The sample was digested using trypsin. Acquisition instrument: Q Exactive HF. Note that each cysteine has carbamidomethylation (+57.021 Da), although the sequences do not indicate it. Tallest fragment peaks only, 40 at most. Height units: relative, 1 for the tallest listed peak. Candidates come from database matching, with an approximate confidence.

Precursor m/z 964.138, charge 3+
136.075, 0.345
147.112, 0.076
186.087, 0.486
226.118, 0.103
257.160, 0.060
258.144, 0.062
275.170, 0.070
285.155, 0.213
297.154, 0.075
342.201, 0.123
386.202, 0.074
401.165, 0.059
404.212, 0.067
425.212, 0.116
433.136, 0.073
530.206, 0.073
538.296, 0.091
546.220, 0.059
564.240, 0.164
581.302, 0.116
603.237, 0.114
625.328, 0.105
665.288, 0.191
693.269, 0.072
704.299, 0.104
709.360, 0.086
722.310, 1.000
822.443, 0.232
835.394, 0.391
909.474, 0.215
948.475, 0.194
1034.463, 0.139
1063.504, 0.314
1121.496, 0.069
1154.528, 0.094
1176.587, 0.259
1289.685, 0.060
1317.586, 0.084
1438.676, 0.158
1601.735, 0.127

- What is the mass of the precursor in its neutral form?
  M = (m/z − 1.00728) × 3 = 2889.392 Da.

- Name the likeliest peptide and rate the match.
  GQVPQAQLSPTSDEYILDLLGTCEQK
Probability correct: 90%

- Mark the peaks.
  136.075 [imm. Y]; 147.112 [y1]; 186.087 [b2]; 226.118 [internal-PQ]; 257.160 [a3]; 258.144 [y2-NH3]; 275.170 [y2]; 285.155 [b3]; 297.154 [internal-PQA]; 342.201 [internal-ILD]; 386.202 [y3-H2O]; 401.165 [internal-PTSD]; 404.212 [y3]; 425.212 [internal-PQAQ]; 530.206 [internal-PTSDE]; 538.296 [internal-PQAQL]; 564.240 [y4]; 581.302 [b6]; 625.328 [internal-PQAQLS]; 665.288 [y5]; 693.269 [internal-PTSDEY]; 704.299 [y6-H2O]; 709.360 [b7]; 722.310 [y6]; 822.443 [b8]; 835.394 [y7]; 909.474 [b9]; 948.475 [y8]; 1063.504 [y9]; 1176.587 [y10]; 1438.676 [b14]; 1601.735 [b15]